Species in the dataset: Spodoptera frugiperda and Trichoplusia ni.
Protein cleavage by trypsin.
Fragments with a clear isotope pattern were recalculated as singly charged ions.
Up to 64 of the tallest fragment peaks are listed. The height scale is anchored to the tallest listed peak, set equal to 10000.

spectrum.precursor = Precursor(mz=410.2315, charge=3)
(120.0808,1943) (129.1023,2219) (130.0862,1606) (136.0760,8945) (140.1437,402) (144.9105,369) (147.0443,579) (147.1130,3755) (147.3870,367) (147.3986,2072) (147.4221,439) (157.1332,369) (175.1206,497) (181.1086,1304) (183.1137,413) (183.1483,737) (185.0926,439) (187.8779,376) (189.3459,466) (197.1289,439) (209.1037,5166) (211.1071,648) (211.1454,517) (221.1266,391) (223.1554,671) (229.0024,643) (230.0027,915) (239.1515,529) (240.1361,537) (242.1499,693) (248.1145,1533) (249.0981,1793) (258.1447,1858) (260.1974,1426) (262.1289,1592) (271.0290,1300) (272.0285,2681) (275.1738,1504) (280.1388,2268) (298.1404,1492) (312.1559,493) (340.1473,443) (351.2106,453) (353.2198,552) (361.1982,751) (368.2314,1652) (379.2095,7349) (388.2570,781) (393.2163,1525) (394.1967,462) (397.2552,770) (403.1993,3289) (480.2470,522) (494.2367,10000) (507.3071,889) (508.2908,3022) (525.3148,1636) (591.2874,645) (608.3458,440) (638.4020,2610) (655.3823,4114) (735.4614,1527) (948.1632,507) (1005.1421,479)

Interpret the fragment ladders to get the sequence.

Converting the precursor at m/z 410.2315 (3+) to neutral mass gives 1227.673 Da.

Here is the y series, read from the C-terminus and starting from water plus a proton (19.018):
y1 147.1130: +128.0952 = K
y2 260.1974: +113.0844 = L/I
y3 397.2552: +137.0578 = H
y4 525.3148: +128.0596 = Q
y5 638.4020: +113.0872 = L/I
y6 735.4614: +97.0594 = P
From: last y ion; to: whole peptide (MH+); difference: 493.22 = unidentified residues

The b ladder begins at 1.007 (a proton) and is read from the N-terminus:
b2 209.1037: +208.0964 = possibly A + H (order not shown)
b3 280.1388: +71.0351 = A
b4 379.2095: +99.0707 = V
b5 494.2367: +115.0272 = D
b6 591.2874: +97.0507 = P

Result: {208.0964}AVDPLQHLK, incomplete where a mass is shown. I and L are not distinguished.

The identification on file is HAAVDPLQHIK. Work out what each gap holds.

- HA: calculated 208.096, observed 208.0964
Calculated mass 1227.672 Da; observed 1227.673 Da.

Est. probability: 0.99
Peak labels:
129.1023,y1-18
130.0862,y1-17
147.1130,y1
181.1086,a2
183.1483,internal PL-28
209.1037,b2
211.1454,internal PL
242.1499,internal LQ
260.1974,y2
262.1289,b3-18
280.1388,b3
312.1559,internal VDP
361.1982,b4-18
368.2314,y6^2
379.2095,b4
397.2552,y3
494.2367,b5
507.3071,y4-18
508.2908,y4-17
525.3148,y4
591.2874,b6
638.4020,y5
735.4614,y6